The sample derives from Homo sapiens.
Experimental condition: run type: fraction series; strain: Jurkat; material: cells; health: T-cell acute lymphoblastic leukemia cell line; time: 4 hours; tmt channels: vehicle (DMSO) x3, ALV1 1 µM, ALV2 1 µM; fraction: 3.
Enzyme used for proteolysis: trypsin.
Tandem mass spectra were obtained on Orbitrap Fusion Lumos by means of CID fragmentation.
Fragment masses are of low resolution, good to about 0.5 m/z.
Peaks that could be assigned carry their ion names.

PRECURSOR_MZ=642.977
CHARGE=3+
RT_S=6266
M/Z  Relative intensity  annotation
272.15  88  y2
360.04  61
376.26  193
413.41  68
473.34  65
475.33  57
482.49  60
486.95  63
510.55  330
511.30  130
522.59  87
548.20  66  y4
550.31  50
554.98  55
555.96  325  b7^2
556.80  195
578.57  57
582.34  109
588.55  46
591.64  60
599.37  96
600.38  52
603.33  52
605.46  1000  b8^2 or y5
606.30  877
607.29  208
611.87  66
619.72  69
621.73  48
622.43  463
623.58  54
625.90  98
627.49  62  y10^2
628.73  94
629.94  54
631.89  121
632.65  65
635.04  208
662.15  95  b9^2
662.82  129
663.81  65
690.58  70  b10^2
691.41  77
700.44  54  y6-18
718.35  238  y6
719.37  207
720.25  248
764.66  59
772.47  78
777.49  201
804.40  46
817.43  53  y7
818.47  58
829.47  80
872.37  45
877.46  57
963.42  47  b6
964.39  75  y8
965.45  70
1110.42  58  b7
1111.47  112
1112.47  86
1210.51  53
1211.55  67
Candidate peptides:
* [TMT6plex]-ISDEEC[Carbamidomethyl]FVLGM[Oxidation]EPR (firm)
Modified residues: a TMT 6/10/11-plex tag on the N-terminus, carbamidomethylation on C6 and oxidation on M11
Monoisotopic mass: 1925.9066 Da
Share of listed intensity explained: 27%
Species: Homo sapiens
Neutral mass: 1925.909 Da
Order not shown by the fragments: I1-E4, E5-C6, M11-E12, P13-R14